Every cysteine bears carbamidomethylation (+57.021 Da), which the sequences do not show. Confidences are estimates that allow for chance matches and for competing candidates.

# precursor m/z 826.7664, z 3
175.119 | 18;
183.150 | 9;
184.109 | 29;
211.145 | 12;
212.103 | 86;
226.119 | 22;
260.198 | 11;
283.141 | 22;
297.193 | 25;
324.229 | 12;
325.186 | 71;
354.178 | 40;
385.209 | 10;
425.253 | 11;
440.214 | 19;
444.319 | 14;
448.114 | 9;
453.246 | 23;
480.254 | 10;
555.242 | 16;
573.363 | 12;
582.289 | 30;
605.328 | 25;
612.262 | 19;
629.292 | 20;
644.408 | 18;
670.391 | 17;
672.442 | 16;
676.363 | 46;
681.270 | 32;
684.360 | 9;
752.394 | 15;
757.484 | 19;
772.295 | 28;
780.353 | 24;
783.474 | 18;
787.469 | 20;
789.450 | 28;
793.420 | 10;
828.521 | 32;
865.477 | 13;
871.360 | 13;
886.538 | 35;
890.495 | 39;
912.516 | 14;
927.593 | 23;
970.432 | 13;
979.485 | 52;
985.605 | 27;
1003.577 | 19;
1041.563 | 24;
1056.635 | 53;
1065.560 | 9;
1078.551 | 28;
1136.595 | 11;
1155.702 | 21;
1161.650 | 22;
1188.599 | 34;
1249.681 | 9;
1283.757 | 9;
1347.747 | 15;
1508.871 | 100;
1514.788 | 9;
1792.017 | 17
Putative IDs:
1. [Delta:H(2)C(2)]-NAIDDGCVVPGAGAVEVALAEALIK 90%
Modifications: an acetaldehyde adduct on the N-terminus; Monoisotopic mass: 2477.2836 Da; Share of listed intensity explained: 49%; Cleavages seen: 17 of 24; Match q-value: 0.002; Protein's organism: Mus musculus; Order not shown by the fragments: N1-A2, P10-A12, G13-A14, L19-A20, A22-L23, I24-K25
Labelled peaks:
175.119 | 18 = ?;
183.150 | 9 = ?;
184.109 | 29 = a2;
211.145 | 12 = ?;
212.103 | 86 = b2;
226.119 | 22 = int PGA;
260.198 | 11 = y2;
283.141 | 22 = int PGAG;
297.193 | 25 = a3;
324.229 | 12 = ?;
325.186 | 71 = b3;
354.178 | 40 = int PGAGA;
385.209 | 10 = int ALAE;
425.253 | 11 = ?;
440.214 | 19 = b4;
444.319 | 14 = y4;
448.114 | 9 = int DDGC;
453.246 | 23 = int PGAGAV;
480.254 | 10 = ?;
555.242 | 16 = b5;
573.363 | 12 = y5;
582.289 | 30 = ?;
605.328 | 25 = ?;
612.262 | 19 = b6;
629.292 | 20 = ?;
644.408 | 18 = ?;
670.391 | 17 = ?;
672.442 | 16 = ?;
676.363 | 46 = ?;
681.270 | 32 = ?;
684.360 | 9 = ?;
752.394 | 15 = ?;
757.484 | 19 = y7;
772.295 | 28 = b7;
780.353 | 24 = ?;
783.474 | 18 = ?;
787.469 | 20 = ?;
789.450 | 28 = ?;
793.420 | 10 = ?;
828.521 | 32 = y8;
865.477 | 13 = ?;
871.360 | 13 = b8;
886.538 | 35 = ?;
890.495 | 39 = ?;
912.516 | 14 = ?;
927.593 | 23 = y9;
970.432 | 13 = b9;
979.485 | 52 = ?;
985.605 | 27 = ?;
1003.577 | 19 = ?;
1041.563 | 24 = ?;
1056.635 | 53 = y10;
1065.560 | 9 = ?;
1078.551 | 28 = ?;
1136.595 | 11 = ?;
1155.702 | 21 = y11;
1161.650 | 22 = ?;
1188.599 | 34 = ?;
1249.681 | 9 = ?;
1283.757 | 9 = y13;
1347.747 | 15 = ?;
1508.871 | 100 = y16;
1514.788 | 9 = ?;
1792.017 | 17 = ?

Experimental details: The sample comes from Mus musculus. Sample details: material: testis; genotype: wild type; extract: PDCD5 immunoprecipitate. Protein digestion was performed with trypsin. Measured on Q Exactive Plus. Multiply charged fragments may be listed at their singly charged m/z, since the data were charge-deconvoluted.